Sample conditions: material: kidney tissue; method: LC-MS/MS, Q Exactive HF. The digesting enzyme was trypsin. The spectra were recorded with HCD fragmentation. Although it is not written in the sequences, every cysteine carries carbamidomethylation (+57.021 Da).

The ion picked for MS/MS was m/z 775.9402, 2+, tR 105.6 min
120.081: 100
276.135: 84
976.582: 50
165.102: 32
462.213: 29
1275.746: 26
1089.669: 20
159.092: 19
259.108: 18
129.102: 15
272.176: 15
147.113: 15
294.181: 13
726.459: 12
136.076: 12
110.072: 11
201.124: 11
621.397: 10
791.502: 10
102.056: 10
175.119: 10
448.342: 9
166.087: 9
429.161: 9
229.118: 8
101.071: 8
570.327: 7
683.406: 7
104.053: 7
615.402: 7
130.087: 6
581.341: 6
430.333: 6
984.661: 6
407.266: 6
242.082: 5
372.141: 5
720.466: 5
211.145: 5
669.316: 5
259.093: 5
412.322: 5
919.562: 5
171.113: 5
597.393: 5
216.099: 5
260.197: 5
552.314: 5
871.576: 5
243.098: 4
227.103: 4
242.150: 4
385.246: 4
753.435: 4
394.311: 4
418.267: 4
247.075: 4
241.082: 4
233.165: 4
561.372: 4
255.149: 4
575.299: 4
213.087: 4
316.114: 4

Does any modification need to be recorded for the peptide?
No, nothing to report.

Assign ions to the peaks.
imm(F): 120.08
b_2: 276.14
y_9: 976.58
b_3: 462.21
y_11: 1275.75
y_10: 1089.67
imm(W): 159.09
b_2-NH3: 259.11
y_1-H2O: 129.10
y_1: 147.11
y_2: 294.18
int(VT): 201.12
y_5: 621.40
y_7: 791.50
imm(Q): 101.07
y_1-NH3: 130.09
y_3: 407.27
y_6: 720.47
y_8: 919.56
int(IG): 171.11
int(AVTL): 385.25
b_4: 575.30

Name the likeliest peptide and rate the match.
1) FQWIGQAVTLIFK (secure)

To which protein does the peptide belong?
Mitochondrial glycine transporter (SLC25A38, Q96DW6), residues 252 to 264.

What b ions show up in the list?
b2, b3 and b4.

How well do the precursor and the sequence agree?
The m/z calculates to 775.9401, so the error is +0.1 ppm.

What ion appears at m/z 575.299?
m/z 575.299 = b_4; the first 4 residues (FQWI), charge 1+.